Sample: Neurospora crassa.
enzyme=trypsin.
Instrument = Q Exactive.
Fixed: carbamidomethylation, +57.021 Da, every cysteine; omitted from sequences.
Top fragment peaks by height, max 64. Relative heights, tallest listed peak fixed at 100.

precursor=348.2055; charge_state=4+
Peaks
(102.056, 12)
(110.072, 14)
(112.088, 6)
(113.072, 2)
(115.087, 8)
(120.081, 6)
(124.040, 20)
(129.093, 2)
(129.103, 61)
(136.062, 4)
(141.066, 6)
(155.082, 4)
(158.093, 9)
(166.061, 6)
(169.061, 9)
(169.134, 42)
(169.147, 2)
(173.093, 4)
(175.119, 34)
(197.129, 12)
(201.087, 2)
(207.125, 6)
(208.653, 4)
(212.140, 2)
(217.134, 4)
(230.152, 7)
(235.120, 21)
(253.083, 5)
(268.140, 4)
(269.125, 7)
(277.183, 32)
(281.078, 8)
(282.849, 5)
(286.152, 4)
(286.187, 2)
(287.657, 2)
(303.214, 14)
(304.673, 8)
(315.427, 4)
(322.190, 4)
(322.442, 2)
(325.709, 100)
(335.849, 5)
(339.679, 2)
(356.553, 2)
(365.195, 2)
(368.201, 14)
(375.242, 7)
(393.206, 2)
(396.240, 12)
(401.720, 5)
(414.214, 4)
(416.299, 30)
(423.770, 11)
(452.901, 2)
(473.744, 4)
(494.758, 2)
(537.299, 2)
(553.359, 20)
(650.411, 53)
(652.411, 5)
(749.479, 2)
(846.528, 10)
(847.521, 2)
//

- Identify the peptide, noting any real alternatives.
  NAETKPVPHIKR (prob. 0.99)

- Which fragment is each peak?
  102.06 imm E
110.07 imm H
112.09 imm R-NH3
158.09 a2
169.06 b2-NH3
169.13 internal-PV-CO
173.09 internal-AE-CO
175.12 y1
197.13 internal-PV
201.09 internal-AE
207.13 internal-PH-CO
208.65 y3²⁺
212.14 internal-TK-H2O
230.15 internal-TK
235.12 internal-PH
277.18 y4²⁺
282.85 y7³⁺
286.19 y2-NH3
303.21 y2
325.71 y5²⁺
375.24 y6²⁺
416.30 y3
423.77 y7²⁺
553.36 y4
650.41 y5
749.48 y6
846.53 y7

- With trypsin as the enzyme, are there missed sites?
  Yes, 1; the enzyme did not cut after K11.